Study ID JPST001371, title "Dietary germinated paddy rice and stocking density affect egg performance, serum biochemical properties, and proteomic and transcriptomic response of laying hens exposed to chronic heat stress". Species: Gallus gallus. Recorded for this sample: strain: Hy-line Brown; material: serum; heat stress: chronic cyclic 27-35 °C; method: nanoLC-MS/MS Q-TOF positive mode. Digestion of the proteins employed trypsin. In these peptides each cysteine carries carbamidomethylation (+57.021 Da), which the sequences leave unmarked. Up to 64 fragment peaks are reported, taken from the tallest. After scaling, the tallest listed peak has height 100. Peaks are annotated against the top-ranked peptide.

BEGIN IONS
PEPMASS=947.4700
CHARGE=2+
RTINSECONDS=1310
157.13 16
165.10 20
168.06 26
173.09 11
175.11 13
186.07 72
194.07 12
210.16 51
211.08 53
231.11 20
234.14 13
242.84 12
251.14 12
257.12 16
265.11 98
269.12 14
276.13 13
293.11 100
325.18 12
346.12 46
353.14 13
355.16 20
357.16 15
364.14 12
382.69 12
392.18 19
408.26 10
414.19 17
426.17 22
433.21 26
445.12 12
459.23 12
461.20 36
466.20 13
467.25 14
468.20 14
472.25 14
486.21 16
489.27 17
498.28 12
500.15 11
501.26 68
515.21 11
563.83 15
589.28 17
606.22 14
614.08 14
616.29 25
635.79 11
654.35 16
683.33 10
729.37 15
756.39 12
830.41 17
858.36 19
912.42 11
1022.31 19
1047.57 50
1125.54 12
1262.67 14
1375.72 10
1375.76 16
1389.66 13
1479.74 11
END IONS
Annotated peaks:
* 293.11 = b(2)
* 265.11 = a(2)
* 501.26 = y(4)
* 461.20 = int PSFE
* 616.29 = y(5)
* 355.16 = int PQE
* 392.18 = b(3)
* 830.41 = y(7)
* 729.37 = y(6)
* 1389.66 = y(12)
Best match: EYVLPSFEVTLDPQEK (0.90)
Modified residues: none
Formula: C87H132N18O29
Theoretical neutral mass: 1892.9408 Da
Share of listed intensity explained: 30%
Cleavages seen: 7 of 15